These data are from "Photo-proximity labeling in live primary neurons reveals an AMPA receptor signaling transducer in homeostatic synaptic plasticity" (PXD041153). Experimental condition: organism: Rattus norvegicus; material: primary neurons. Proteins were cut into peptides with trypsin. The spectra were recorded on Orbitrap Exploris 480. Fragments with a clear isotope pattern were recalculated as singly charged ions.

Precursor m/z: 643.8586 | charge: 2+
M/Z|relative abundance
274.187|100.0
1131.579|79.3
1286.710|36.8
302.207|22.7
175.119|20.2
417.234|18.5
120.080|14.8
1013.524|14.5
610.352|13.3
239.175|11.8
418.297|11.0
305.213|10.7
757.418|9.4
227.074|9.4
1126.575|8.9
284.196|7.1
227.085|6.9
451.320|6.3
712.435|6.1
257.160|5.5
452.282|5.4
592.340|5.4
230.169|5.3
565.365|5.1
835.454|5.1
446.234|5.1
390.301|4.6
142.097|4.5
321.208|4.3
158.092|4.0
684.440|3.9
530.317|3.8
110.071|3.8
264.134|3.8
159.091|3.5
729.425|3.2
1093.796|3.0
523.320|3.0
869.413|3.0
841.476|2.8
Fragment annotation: 175.119 is y1; 274.187 is y2; 446.234 is y4; 869.413 is y7; 418.297 is b1; 565.365 is b2; 712.435 is b3; 841.476 is b4; 1013.524 is b6; 158.092 is y1-NH3; 257.160 is y2-NH3; 390.301 is a1; 684.440 is a3; 1286.710 is prec; 120.080 is immonium F; 305.213 is intact tag
Sequence: (+304.21)-LFFEGDVR [high, 99%]
Molecular formula: C54[13C]7H92N12[15N]2O16
Precursor error: +2.7 ppm
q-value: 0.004